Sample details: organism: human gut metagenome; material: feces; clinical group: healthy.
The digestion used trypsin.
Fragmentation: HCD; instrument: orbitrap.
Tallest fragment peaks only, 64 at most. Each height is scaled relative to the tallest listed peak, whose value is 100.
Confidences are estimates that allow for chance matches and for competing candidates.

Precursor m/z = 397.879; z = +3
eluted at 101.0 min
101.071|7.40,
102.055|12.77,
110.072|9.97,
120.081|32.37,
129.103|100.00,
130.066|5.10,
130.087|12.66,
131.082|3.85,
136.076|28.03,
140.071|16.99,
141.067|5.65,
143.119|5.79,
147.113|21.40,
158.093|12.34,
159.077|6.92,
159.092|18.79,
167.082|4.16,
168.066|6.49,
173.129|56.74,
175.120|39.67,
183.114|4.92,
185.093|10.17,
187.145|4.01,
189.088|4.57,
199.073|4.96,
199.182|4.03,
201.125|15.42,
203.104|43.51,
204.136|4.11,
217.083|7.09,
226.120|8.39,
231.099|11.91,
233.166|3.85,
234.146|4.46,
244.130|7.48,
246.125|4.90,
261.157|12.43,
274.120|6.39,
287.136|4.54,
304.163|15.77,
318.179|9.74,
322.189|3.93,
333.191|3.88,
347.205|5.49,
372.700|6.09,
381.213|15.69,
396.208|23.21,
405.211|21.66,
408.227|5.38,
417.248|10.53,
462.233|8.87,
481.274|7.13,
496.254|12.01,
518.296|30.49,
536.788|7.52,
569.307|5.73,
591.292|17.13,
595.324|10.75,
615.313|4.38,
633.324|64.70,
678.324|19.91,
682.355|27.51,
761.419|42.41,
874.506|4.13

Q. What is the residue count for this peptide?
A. Number of residues: 10.

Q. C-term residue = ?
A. Arginine, symbol R.

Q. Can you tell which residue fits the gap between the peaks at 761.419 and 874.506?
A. Observed difference: 113.087. Matching residue: leucine or isoleucine (L/I). Residue mass: 113.084.

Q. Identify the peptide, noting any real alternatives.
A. TESLKETVER (prob. 99%)

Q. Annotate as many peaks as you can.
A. 102.055 (Imm-E), 158.093 (y1-NH3), 175.120 (y1), 203.104 (a2), 231.099 (b2), 244.130 (y4-NH3++), 287.136 (y2-NH3), 304.163 (y2), 372.700 (y6-NH3++), 381.213 (y6++), 481.274 (y8++), 536.788 (y9-H2O++), 615.313 (y5-H2O), 633.324 (y5), 761.419 (y6), 874.506 (y7)